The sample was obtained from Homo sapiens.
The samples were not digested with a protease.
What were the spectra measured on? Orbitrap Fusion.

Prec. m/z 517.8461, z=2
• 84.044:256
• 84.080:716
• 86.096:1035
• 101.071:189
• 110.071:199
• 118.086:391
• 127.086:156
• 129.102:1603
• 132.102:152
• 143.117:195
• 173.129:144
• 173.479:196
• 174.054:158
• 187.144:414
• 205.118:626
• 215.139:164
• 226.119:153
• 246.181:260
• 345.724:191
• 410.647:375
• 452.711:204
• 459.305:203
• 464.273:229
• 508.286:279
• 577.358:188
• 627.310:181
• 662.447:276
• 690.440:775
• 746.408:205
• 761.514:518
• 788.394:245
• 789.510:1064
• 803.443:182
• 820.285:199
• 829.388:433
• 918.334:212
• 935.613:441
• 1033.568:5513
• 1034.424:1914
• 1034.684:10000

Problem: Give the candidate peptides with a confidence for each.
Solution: GLHRLLVKV
Estimated confidence: 0.99

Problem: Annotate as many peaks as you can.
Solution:
imm K-NH3: 84.080
imm L/I: 86.096
imm H: 110.071
y1: 118.086
a2: 143.117
y2: 246.181
b6++: 345.724
b8++: 459.305
b4: 464.273
b5: 577.358
a6: 662.447
b6: 690.440
a7: 761.514
b7: 789.510
precursor: 1034.684

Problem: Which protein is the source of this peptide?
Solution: Protocadherin-20 (PCDH20, Q8N6Y1), residues 816 to 824.

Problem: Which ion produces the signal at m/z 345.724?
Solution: Assignment for m/z 345.724: b6++, i.e. the first 6 residues (GLHRLL), charge 2+.

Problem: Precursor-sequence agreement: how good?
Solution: We calculate m/z 517.8453, so the error is +1.6 ppm.

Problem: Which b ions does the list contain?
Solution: b4, b5, b6, b7 and b8.